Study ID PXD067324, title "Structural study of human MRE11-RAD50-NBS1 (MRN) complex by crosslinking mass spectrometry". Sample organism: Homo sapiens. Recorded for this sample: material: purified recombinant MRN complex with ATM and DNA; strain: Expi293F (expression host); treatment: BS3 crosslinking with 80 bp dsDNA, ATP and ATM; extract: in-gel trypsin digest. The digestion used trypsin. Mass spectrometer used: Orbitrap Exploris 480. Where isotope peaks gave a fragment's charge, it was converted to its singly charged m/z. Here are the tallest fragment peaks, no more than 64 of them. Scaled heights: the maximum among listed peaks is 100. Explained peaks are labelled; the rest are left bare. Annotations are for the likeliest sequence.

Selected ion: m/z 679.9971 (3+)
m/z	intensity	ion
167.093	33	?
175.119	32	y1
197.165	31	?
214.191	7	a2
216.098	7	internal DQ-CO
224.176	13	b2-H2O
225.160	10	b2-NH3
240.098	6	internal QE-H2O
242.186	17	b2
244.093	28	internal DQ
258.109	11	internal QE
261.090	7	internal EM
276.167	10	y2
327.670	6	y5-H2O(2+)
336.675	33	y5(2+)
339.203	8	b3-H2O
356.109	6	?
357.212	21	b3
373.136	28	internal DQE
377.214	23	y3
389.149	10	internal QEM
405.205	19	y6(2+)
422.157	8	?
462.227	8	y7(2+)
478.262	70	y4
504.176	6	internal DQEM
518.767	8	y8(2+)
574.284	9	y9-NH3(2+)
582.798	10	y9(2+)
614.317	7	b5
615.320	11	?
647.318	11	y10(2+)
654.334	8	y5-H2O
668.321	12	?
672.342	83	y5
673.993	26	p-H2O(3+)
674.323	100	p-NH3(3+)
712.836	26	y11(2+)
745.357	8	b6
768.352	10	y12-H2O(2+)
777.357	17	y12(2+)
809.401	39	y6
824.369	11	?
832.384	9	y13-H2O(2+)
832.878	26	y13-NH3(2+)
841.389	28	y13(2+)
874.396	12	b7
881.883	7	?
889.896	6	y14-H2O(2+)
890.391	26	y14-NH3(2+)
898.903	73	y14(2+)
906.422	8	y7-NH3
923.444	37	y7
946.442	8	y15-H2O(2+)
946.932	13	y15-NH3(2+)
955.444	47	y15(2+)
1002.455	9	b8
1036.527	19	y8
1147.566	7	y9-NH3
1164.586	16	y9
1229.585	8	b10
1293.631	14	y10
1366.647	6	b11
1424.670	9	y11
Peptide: KLDQEMEQLNHH[Carbamidomethyl]TTTR
Certainty: probable
Molecular formula: C83H136N28O30S; Monoisotopic mass: 2036.9698 Da; Mass error: -0.2 ppm; Explained intensity: 90%; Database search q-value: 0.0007; Source protein: DNA repair protein RAD50 (RAD50, Q92878); Residues: 520-535; Order not shown by the fragments: none